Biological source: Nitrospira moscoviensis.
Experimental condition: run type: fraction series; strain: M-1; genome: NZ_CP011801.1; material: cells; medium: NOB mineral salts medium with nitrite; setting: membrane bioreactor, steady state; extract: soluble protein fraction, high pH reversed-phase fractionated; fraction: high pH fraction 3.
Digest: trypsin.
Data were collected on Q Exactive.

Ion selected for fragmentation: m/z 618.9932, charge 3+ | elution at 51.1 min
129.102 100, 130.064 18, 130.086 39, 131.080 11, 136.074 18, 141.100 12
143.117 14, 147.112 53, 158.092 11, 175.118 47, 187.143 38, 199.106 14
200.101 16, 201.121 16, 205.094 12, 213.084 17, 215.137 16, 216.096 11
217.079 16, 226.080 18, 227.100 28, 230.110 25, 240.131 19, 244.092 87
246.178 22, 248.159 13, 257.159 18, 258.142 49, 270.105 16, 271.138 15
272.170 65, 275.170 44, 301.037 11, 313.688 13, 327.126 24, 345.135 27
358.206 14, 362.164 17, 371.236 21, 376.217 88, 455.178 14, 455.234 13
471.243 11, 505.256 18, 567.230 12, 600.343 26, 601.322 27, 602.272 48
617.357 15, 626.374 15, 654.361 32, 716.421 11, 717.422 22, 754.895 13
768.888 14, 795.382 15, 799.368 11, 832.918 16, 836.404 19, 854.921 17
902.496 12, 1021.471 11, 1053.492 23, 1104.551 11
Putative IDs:
1. TLRPWPEEEIREATK (prob. 99%)
Modifications: none | Mass error: -3.1 ppm | Matched intensity: 32% | Cleavages seen: 9 of 14 | From protein: Pyruvate:ferredoxin oxidoreductase alpha subunit (porA, A0A0K2G8Q9) | Location: 322-336
Assignments: y1-H2O 129.102, y1-NH3 130.086, y1 147.112, a2 187.143, b2 215.137, y2 248.159, b3 371.236, b6++ 376.217, b8++ 505.256, a5 626.374, b5 654.361, y6 717.422, b12++ 768.888, b14++ 854.921, y9 1104.551